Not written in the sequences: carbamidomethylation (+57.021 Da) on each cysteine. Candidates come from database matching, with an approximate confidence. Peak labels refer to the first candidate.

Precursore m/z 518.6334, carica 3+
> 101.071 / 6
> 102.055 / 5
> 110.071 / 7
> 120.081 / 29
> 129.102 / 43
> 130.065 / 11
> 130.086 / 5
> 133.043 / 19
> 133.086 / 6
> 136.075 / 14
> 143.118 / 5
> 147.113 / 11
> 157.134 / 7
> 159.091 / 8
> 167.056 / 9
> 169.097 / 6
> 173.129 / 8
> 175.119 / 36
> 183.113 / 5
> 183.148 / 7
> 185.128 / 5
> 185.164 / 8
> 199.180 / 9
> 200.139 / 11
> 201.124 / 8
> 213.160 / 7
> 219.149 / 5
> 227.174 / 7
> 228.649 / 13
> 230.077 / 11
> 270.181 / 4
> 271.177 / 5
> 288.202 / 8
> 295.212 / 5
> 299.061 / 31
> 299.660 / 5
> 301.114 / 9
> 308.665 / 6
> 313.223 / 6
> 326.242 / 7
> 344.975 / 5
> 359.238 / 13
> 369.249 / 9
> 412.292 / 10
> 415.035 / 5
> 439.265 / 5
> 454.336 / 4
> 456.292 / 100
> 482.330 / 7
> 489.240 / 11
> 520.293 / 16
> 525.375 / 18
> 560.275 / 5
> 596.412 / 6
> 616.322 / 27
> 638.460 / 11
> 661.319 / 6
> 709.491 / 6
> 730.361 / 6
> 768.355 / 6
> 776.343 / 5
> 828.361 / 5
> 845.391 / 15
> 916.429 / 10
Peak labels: 133.043 = immonium C(cam) | 157.134 = internal LA-CO | 169.097 = internal PA | 175.119 = y1 | 183.113 = b2-NH3 | 185.128 = internal LA | 185.164 = internal LV-CO | 199.180 = internal IL-CO | 200.139 = b2 | 213.160 = internal LV | 227.174 = internal IL | 228.649 = y4^2+ | 230.077 = internal N[Deamidated]N | 271.177 = y2-NH3 | 288.202 = y2 | 295.212 = b3-H2O | 301.114 = internal AN[Deamidated]N | 308.665 = y5^2+ | 313.223 = b3 | 326.242 = internal LVI | 359.238 = y3 | 412.292 = b4 | 439.265 = y4-NH3 | 454.336 = internal KLVI | 456.292 = y4 | 525.375 = b5 | 616.322 = y5 | 638.460 = b6 | 709.491 = b7 | 730.361 = y6 | 828.361 = y7-NH3 | 845.391 = y7 | 916.429 = y8
Match: AKLVILAN[Deamidated]NCPALR (85%) or AKLVILANN[Deamidated]CPALR (15%)
PTMs: deamidation on N8
Elemental formula: C68H120N20O19S
Theoretical neutral mass: 1552.8759 Da
Precursor error: +1.6 ppm
Cleavages seen: 12 of 13
Taxon: Homo sapiens
Measured neutral mass: 1552.878 Da

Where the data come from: The origin of the sample is Homo sapiens. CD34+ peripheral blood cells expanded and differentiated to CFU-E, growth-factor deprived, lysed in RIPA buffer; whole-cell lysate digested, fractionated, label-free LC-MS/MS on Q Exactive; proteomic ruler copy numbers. Recorded for this sample: strain: primary erythroid progenitor (CFU-E) cells; material: whole cell lysate; clinical group: healthy donor; treatment: unstimulated, growth factor deprived; method: label-free LC-MS/MS, Q Exactive. Digest: trypsin. Method used for fragmentation: HCD.